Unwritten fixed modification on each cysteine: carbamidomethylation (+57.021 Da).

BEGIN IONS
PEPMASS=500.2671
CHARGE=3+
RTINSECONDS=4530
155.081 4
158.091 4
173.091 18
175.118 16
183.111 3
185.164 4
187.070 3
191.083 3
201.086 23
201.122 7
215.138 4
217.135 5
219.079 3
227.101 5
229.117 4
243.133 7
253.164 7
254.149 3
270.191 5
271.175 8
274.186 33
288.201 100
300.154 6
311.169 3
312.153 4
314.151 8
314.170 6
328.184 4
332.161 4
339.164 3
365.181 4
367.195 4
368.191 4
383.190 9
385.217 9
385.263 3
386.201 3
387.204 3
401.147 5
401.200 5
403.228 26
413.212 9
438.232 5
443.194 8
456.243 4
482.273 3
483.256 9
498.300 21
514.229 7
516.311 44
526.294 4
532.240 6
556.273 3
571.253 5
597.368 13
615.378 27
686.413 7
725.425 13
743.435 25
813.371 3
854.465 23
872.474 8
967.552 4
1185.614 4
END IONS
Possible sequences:
  AEISMLE[-18.0106]GAVLDIR, more likely than not, 75%
  AEIS[-18.0106]MLEGAVLDIR, less likely, 5%
These differ only in where the modification sits.
Measured neutral mass: 1497.779 Da
What each peak is (first sequence): y1-17 (158.09), a2 (173.09), y1 (175.12), IS-18 internal (183.11), SM-28 internal (191.08), b2 (201.09), IS internal (201.12), EI-28 internal (215.14), SM internal (219.08), LD internal (229.12), EI internal (243.13), y2-18 (270.19), y2-17 (271.18), y2 (288.20), ISM-18 internal (314.15), b3 (314.17), VLD internal (328.18), ISM internal (332.16), E[-18.0106]GAV internal (339.16), b4-18 (383.19), y3-18 (385.22), y3-17 (386.20), b4 (401.20), y3 (403.23), SMLE[-18.0106] internal (443.19), y4-18 (498.30), b5-18 (514.23), y4 (516.31), b5 (532.24), y5-18 (597.37), y5 (615.38), y6 (686.41), y7-18 (725.43), y7 (743.44), b8 (813.37), y8 (854.47), y9 (967.55), y11 (1185.61)

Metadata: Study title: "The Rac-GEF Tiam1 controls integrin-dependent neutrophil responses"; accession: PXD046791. The origin of the sample is Mus musculus. The study asks how the Rac-GEF Tiam1 controls neutrophil adhesion, migration and effector responses. Proteins binding nucleotide-free GST-Rac1-G15A were pulled down from fMLP-stimulated wild type and Tiam1 knockout mouse neutrophils and identified by mass spectrometry. Enzyme: trypsin. Run on Orbitrap Fusion Lumos, fragmented with HCD.